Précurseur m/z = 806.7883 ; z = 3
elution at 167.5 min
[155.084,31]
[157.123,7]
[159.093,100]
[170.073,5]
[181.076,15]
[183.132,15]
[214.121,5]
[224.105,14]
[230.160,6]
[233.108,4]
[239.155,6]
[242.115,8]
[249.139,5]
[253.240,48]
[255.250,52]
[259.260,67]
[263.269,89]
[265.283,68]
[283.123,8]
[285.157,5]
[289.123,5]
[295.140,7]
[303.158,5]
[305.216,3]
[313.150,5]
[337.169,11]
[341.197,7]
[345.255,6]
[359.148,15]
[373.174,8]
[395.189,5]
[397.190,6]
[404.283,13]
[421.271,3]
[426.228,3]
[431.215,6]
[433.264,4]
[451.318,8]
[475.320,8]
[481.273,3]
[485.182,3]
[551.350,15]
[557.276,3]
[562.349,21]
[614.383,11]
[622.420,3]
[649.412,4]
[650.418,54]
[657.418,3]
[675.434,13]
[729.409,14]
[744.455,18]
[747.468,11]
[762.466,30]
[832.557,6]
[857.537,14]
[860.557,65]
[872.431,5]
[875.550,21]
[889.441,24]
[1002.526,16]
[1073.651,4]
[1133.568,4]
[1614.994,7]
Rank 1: (+304.21)-VFVPLPGSAIMLC(+57.02)DYK(+304.21)
P(correct): 99%
Modifications: a TMTpro tag on the N-terminus, carbamidomethylation on C13 and a TMTpro tag on K16 | Molecular formula: C100[13C]14H182N20[15N]4O28S2 | Calculated mass: 2417.3348 Da | Error: +3.4 ppm | Explained intensity: 26% | Cleavages seen: 11 of 15 | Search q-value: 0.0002 | Protein match: Protein odr-4 homolog (Odr4, G3GWV8) | Organism: Cricetulus griseus | Precursor neutral mass: 2417.343 Da | Stretches of unproven order: P6-I10
Identified fragments:
451.318 → y1
614.383 → y2
729.409 → y3
889.441 → y4
1002.526 → y5
1133.568 → y6
404.283 → b1
551.350 → b2
650.418 → b3
747.468 → b4
860.557 → b5
622.420 → a3
832.557 → a5
224.105 → internal PGS-H2O
242.115 → internal PGS
313.150 → internal PGSA
557.276 → internal PGSAIM
305.216 → cleaved tag

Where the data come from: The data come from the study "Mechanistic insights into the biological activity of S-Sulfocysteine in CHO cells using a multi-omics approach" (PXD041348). Sampled organism(s): Cricetulus griseus. Sample details: run type: fraction series; strain: CHO-K1 GS; material: cells; extract: tryptic peptides, high pH reversed-phase fraction; fraction: fraction 4. The proteins underwent trypsin digestion. The mass spectrometer used for acquisition was timsTOF Pro.